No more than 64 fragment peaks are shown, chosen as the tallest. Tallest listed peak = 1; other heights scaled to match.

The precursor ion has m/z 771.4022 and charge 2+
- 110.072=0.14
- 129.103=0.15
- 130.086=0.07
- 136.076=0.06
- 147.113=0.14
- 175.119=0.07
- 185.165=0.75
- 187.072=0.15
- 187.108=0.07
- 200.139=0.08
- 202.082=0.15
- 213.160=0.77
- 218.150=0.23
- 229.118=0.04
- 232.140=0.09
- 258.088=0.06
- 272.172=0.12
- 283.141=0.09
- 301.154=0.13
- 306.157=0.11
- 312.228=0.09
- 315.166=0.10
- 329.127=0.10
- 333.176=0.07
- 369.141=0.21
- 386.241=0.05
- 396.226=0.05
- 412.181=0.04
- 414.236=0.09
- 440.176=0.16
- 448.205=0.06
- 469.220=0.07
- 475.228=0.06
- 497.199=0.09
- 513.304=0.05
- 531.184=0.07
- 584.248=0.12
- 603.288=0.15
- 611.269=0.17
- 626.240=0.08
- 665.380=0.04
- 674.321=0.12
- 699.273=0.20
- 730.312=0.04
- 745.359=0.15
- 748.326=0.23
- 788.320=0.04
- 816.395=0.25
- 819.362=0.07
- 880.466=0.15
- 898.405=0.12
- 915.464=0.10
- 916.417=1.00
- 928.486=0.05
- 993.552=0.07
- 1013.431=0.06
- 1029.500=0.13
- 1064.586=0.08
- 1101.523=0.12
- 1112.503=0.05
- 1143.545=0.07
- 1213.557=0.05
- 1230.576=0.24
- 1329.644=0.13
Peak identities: y1 +K = 147.113, y2 +A = 218.150, y3 +D = 333.176, y4 +D = 448.205, y5 +Y = 611.269, y6 +H = 748.326, y7 +A = 819.362, y8 +P = 916.417, y9 +L = 1029.500, y10 +N = 1143.545, y11 +S = 1230.576, y12 +V = 1329.644, b2 +LV = 213.160, b3 +V = 312.228, b5 +SN = 513.304, y1-H2O = 129.103, y1-NH3 = 130.086, y2-H2O = 200.139, y3-H2O = 315.166, y6-H2O = 730.312, y8-H2O = 898.405, y11-NH3 = 1213.557, a2 = 185.165, int(DA) = 187.072, int(VS) = 187.108, int(SN) = 202.082, int(VSN-H2O) = 283.141, int(VSN) = 301.154, int(PAH) = 306.157, int(NLPA) = 396.226, int(VSNL) = 414.236, int(PAHY) = 469.220, int(HYDD) = 531.184, int(PAHYD) = 584.248, int(PAHYDD) = 699.273, Imm-H = 110.072, Imm-Y = 136.076
Likeliest peptide: LVVSNLPAHYDDAK - 99%
PTMs: none; Calculated monoisotopic mass: 1540.7886 Da; Intensity explained: 71%

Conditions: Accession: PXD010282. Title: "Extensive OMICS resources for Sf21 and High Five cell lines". Species in the dataset: Spodoptera frugiperda and Trichoplusia ni. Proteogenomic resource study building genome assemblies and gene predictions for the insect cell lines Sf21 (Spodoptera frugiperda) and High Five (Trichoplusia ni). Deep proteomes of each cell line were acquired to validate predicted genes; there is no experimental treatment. Recorded for this sample: strain: Sf21; material: cells; extract: tryptic peptides, high pH reversed-phase prefractionated; method: MaxQuant Andromeda peak list, HCD FTMS. For digestion, trypsin was used. Multiply charged fragments may be listed at their singly charged m/z, since the data were charge-deconvoluted.